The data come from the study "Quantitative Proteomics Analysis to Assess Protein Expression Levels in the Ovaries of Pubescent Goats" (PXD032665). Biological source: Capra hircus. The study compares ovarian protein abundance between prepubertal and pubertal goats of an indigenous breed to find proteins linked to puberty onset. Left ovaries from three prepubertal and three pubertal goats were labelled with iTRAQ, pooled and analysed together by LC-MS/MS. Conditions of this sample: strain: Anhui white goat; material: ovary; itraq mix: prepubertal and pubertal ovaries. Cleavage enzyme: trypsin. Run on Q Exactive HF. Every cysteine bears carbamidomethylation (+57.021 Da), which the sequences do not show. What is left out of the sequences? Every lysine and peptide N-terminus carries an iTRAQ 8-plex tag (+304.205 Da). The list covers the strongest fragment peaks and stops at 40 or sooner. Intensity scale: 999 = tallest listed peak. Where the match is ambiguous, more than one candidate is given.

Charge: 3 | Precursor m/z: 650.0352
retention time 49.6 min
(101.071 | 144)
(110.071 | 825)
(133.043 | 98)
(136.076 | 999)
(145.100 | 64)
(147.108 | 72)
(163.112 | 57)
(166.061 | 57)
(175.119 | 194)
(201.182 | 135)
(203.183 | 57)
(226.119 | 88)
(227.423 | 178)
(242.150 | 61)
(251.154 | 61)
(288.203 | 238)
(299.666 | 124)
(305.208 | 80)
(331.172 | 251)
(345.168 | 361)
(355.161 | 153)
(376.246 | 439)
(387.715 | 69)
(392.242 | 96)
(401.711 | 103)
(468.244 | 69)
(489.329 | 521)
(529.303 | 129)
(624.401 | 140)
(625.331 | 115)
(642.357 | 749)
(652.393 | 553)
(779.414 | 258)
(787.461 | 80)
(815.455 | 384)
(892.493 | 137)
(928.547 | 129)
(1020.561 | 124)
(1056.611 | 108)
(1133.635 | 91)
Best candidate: ALYYLQIHPQELR, very strong, 99%
Modifications: only the fixed ones; Calculated monoisotopic mass: 1947.0885 Da; Mass error: -2.4 ppm; Precursor neutral mass: 1947.084 Da
Fragment assignments:
* 101.071 = immonium Q
* 110.071 = immonium H
* 136.076 = immonium Y
* 175.119 = y1
* 226.119 = internal PQ
* 242.150 = internal LQ
* 288.203 = y2
* 355.161 = internal PQE
* 376.246 = b1
* 468.244 = internal PQEL
* 489.329 = b2
* 624.401 = a3
* 625.331 = y5-NH3
* 642.357 = y5
* 652.393 = b3
* 779.414 = y6
* 787.461 = a4
* 815.455 = b4
* 892.493 = y7
* 928.547 = b5
* 1020.561 = y8
* 1056.611 = b6
* 1133.635 = y9